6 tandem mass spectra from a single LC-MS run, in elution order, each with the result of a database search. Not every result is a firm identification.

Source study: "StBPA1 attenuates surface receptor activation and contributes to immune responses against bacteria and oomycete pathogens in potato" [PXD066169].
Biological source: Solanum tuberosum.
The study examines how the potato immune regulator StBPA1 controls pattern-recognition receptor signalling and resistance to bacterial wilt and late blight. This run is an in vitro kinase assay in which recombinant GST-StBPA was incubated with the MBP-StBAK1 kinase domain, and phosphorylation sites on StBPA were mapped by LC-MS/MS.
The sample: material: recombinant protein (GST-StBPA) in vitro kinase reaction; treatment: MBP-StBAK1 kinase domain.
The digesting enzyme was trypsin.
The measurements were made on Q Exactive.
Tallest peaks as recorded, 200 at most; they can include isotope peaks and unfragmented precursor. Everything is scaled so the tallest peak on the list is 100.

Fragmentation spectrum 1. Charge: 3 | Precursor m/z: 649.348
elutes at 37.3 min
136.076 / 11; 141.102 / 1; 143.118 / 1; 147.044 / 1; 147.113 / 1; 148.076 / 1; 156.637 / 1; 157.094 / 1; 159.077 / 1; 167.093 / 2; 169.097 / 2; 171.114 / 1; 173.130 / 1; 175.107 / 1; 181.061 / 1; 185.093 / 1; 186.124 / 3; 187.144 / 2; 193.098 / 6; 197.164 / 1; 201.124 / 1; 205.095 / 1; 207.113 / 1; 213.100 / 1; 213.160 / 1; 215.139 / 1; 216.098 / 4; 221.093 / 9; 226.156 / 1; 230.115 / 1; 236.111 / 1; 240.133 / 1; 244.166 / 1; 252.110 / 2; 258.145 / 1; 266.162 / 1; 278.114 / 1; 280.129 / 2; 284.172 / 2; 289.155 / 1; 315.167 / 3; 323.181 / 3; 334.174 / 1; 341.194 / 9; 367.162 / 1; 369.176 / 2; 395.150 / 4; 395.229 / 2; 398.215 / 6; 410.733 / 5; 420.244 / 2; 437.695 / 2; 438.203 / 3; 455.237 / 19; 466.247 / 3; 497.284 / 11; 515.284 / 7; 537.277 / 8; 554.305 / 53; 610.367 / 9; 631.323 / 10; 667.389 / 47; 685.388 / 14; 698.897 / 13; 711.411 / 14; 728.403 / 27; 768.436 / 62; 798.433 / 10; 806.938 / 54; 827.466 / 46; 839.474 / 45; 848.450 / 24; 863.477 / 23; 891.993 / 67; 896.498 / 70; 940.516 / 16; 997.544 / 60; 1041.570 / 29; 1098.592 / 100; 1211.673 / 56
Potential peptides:
1) YGLSEK(+114.03)ITTGATIVNHK (0.85)
Annotated peaks:
- 147.113: y1
- 284.172: y2
- 398.215: y3
- 497.284: y4
- 610.367: y5
- 711.411: y6
- 839.474: y8
- 420.244: y8^2+
- 940.516: y9
- 1041.570: y10
- 698.897: y12^2+
- 806.938: y14^2+
- 863.477: y15^2+
- 891.993: y16^2+
- 221.093: b2
- 334.174: b3
- 266.162: y2-H2O
- 193.098: a2
- 230.115: internal-TGA
- 240.133: internal-GLS-H2O
- 258.145: internal-GLS
- 136.076: immonium Y

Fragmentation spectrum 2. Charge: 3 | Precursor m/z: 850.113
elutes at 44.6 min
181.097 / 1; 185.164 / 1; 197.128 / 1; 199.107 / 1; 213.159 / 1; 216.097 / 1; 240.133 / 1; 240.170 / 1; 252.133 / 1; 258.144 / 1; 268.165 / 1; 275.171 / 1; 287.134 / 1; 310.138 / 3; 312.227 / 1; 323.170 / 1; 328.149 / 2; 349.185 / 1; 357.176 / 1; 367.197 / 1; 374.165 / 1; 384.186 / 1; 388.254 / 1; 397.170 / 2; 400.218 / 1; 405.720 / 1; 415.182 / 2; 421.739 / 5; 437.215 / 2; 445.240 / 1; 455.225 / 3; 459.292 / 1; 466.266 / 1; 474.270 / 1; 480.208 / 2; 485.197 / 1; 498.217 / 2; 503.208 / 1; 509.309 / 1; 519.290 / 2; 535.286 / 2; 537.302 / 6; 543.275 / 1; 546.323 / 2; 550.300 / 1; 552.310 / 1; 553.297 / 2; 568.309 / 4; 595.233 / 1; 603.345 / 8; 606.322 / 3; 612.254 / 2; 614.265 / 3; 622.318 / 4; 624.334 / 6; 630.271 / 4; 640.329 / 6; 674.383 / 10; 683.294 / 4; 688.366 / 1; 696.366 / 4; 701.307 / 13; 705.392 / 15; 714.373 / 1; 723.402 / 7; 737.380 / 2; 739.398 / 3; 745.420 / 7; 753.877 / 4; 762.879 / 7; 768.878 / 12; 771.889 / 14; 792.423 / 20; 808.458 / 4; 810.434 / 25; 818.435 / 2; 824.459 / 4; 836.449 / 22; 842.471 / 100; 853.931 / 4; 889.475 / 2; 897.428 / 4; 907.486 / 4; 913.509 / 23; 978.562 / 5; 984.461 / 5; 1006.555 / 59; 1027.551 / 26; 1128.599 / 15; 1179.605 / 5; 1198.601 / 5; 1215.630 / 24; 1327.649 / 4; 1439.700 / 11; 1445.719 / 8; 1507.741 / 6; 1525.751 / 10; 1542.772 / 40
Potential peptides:
1) (+57.02)-LPPTASVSPVPTESTNAPAAGSAIQK (0.70)
Annotated peaks:
- 275.171: y2
- 388.254: y3
- 459.292: y4
- 546.323: y5
- 603.345: y6
- 674.383: y7
- 745.420: y8
- 842.471: y9
- 421.739: y9^2+
- 913.509: y10
- 1027.551: y11
- 1128.599: y12
- 1215.630: y13
- 1445.719: y15
- 1542.772: y16
- 771.889: y16^2+
- 268.165: b2
- 466.266: b4
- 537.302: b5
- 624.334: b6
- 723.402: b7
- 810.434: b8
- 907.486: b9
- 1006.555: b10
- 258.144: y2-NH3
- 824.459: y9-H2O
- 1198.601: y13-NH3
- 1327.649: y14-NH3
- 1525.751: y16-NH3
- 762.879: y16-H2O^2+
- 519.290: b5-H2O
- 606.322: b6-H2O
- 705.392: b7-H2O
- 792.423: b8-H2O
- 889.475: b9-H2O
- 240.170: a2
- 509.309: a5
- 978.562: a10
- 181.097: internal-PT-H2O
- 197.128: internal-PV
- 199.107: internal-PT
- 216.097: internal-TN
- 240.133: internal-APA
- 287.134: internal-TNA
- 310.138: internal-PTE-H2O
- 328.149: internal-PTE
- 357.176: internal-PTAS
- 367.197: internal-PPTA
- 374.165: internal-STNA
- 384.186: internal-TNAP
- 400.218: internal-SAIQ
- 415.182: internal-PTES
- 455.225: internal-PAAGSA
- 543.275: internal-PTASVS
- 553.297: internal-PPTASV
- 630.271: internal-PTESTN

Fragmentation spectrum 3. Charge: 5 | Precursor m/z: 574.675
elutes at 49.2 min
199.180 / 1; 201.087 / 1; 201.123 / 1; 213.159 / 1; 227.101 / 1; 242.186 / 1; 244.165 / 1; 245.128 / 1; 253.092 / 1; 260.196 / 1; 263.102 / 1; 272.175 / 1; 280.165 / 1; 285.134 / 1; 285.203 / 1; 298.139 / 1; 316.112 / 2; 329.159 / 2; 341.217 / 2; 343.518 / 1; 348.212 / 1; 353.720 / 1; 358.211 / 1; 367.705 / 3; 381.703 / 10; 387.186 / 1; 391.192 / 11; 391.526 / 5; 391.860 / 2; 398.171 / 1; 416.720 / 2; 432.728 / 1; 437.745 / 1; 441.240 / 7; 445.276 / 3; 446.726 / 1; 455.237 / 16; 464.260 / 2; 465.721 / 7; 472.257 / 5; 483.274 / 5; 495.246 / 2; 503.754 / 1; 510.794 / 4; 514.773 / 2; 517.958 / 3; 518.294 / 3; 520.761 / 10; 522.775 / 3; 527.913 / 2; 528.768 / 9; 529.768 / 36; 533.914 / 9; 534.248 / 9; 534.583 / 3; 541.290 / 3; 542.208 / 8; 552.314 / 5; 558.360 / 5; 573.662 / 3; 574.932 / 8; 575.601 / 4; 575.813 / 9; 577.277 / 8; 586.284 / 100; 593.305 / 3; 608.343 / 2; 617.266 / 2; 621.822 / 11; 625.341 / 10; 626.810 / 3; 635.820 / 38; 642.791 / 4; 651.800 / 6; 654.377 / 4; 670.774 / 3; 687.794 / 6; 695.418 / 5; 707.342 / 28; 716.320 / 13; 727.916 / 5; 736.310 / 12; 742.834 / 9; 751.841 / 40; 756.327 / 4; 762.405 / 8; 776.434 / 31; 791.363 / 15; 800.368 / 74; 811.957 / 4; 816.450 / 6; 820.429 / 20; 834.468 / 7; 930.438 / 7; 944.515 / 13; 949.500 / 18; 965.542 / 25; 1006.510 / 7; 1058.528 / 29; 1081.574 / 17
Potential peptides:
1) RKPQDHFFDVPAEEDPEVHLGQLK + a calcium ion in place of two protons (+37.947 Da) (site open) (0.90)
Annotated peaks:
- 260.196: y2
- 445.276: y4
- 558.360: y5
- 695.418: y6
- 348.212: y6^2+
- 1058.528: y9
- 529.768: y9^2+
- 651.800: y11^2+
- 716.320: y12^2+
- 751.841: y13^2+
- 800.368: y14^2+
- 533.914: y14^3+
- 285.203: b2
- 625.341: b5
- 762.405: b6
- 381.703: b6^2+
- 455.237: b7^2+
- 528.768: b8^2+
- 586.284: b9^2+
- 391.192: b9^3+
- 635.820: b10^2+
- 242.186: y2-H2O
- 520.761: y9-H2O^2+
- 642.791: y11-H2O^2+
- 742.834: y13-H2O^2+
- 791.363: y14-H2O^2+
- 446.726: b7-NH3^2+
- 577.277: b9-H2O^2+
- 626.810: b10-H2O^2+
- 201.087: internal-AE
- 253.092: internal-DH
- 263.102: internal-FD
- 285.134: internal-HF
- 298.139: internal-PAE
- 542.208: internal-PAEED
- 391.526: b9^3+ M+1
- 391.860: b9^3+ M+2
- 534.248: y14^3+ M+1
- 534.583: y14^3+ M+2

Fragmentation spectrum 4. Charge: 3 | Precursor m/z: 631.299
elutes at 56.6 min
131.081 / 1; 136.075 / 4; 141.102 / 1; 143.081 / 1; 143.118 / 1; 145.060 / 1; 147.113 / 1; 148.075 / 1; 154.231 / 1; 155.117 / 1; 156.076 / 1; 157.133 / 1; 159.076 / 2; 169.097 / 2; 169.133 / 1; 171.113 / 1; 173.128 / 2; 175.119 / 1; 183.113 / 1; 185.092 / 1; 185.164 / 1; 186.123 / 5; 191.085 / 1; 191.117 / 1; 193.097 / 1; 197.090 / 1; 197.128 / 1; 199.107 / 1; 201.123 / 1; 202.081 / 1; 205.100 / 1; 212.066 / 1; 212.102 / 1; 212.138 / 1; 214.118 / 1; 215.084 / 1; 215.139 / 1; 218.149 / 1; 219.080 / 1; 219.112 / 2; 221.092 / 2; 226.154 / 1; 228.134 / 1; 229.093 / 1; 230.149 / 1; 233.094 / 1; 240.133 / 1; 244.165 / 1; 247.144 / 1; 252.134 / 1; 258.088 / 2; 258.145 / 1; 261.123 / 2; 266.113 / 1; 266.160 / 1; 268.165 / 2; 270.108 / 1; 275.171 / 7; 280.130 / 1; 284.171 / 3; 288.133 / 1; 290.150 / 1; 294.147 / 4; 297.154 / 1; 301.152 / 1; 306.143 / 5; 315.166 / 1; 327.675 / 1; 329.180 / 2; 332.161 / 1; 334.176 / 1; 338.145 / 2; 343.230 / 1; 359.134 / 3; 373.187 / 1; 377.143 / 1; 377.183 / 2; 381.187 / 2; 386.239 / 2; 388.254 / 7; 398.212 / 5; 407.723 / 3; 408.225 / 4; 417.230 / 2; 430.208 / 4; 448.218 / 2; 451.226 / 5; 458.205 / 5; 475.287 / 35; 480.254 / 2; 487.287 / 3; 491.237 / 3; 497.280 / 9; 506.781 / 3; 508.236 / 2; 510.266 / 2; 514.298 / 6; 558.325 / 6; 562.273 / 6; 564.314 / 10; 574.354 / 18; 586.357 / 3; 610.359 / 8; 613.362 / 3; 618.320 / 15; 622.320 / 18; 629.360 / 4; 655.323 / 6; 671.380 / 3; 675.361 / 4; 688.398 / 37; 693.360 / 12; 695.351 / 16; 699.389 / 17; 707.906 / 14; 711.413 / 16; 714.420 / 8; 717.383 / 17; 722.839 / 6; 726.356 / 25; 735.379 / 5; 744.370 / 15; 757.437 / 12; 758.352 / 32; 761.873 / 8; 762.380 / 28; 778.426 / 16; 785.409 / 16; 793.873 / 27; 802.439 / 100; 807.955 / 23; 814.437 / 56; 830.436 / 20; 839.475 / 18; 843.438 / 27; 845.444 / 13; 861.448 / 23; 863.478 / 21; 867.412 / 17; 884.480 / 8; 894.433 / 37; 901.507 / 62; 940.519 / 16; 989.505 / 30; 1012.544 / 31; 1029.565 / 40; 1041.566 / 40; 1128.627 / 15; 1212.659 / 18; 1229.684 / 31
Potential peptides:
1) SAFAAAEQTVSNAGSAIM(+15.99)K and a sodium ion in place of a proton (+21.982 Da), position not fixed by the fragments (0.40)
Annotated peaks:
- 147.113: y1
- 294.147: y2
- 622.320: y6
- 693.360: y7
- 894.433: y9
- 722.839: y14^2+
- 758.352: y15^2+
- 793.873: y16^2+
- 867.412: y17^2+
- 159.076: b2
- 306.143: b3
- 377.183: b4
- 448.218: b5
- 230.149: y2-CH4SO
- 343.230: y3-CH4SO
- 558.325: y6-CH4SO
- 629.360: y7-CH4SO
- 830.436: y9-CH4SO
- 726.356: y15-CH4SO^2+
- 761.873: y16-CH4SO^2+
- 288.133: b3-H2O
- 430.208: b5-H2O
- 131.081: a2

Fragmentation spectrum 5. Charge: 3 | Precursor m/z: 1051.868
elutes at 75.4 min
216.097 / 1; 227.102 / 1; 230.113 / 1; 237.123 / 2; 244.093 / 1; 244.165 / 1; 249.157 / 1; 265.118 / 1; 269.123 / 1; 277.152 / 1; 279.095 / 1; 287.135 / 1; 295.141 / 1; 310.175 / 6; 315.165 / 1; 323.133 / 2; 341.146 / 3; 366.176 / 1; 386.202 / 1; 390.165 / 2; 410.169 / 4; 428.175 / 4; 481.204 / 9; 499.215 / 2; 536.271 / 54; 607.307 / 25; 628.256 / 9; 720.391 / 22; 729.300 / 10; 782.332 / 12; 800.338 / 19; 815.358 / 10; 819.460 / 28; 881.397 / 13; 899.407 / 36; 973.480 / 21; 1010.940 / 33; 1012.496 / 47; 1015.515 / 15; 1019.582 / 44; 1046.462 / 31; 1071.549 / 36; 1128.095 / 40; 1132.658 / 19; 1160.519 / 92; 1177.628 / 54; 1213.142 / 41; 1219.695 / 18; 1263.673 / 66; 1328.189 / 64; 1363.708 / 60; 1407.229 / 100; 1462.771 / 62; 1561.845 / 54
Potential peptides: no confident match

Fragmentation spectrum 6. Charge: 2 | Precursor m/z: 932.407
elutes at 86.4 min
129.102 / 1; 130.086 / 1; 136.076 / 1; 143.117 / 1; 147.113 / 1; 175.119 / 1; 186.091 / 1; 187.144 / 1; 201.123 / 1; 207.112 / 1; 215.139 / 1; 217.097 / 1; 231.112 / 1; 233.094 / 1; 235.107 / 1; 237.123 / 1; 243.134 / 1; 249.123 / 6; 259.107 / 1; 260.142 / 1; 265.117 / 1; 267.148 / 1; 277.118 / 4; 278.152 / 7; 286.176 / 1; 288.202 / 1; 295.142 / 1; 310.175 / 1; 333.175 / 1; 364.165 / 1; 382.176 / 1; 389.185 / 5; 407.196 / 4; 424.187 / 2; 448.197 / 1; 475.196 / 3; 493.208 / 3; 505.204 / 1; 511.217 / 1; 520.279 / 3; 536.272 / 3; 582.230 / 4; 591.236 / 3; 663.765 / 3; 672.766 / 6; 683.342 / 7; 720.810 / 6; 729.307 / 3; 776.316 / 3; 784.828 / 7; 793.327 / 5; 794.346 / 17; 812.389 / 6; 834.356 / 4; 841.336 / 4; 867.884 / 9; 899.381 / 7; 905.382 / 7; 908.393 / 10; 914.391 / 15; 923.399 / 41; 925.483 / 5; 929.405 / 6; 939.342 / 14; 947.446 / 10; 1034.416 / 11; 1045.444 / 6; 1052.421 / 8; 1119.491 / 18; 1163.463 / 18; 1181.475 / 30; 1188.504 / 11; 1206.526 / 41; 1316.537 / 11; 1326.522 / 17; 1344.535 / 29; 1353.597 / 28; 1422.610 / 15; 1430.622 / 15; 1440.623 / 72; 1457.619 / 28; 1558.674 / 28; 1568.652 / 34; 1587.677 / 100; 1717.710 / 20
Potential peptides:
1) EFFSFSGDIEYLEMK plus a sodium ion in place of a proton (+21.982 Da), site not determined (0.90)
Annotated peaks:
- 147.113: y1
- 278.152: y2
- 407.196: y3
- 520.279: y4
- 683.342: y5
- 812.389: y6
- 1119.491: y9
- 1206.526: y10
- 1353.597: y11
- 1440.623: y12
- 720.810: y12^2+
- 1587.677: y13
- 794.346: y13^2+
- 867.884: y14^2+
- 277.118: b2
- 424.187: b3
- 511.217: b4
- 939.342: b8
- 1052.421: b9
- 1181.475: b10
- 1344.535: b11
- 1457.619: b12
- 1717.710: b14
- 129.102: y1-H2O
- 130.086: y1-NH3
- 260.142: y2-H2O
- 389.185: y3-H2O
- 1045.444: y8-NH3
- 1188.504: y10-H2O
- 1422.610: y12-H2O
- 259.107: b2-H2O
- 493.208: b4-H2O
- 1034.416: b9-H2O
- 1163.463: b10-H2O
- 1326.522: b11-H2O
- 1568.652: b13-H2O
- 249.123: a2
- 1316.537: a11
- 923.399: precursor-H2O^2+
- 207.112: internal-FS-CO
- 215.139: internal-IE-CO
- 217.097: internal-FS-H2O
- 235.107: internal-FS
- 243.134: internal-IE
- 267.148: internal-FF-CO
- 295.142: internal-FF
- 364.165: internal-FFS-H2O
- 382.176: internal-FFS
- 136.076: immonium Y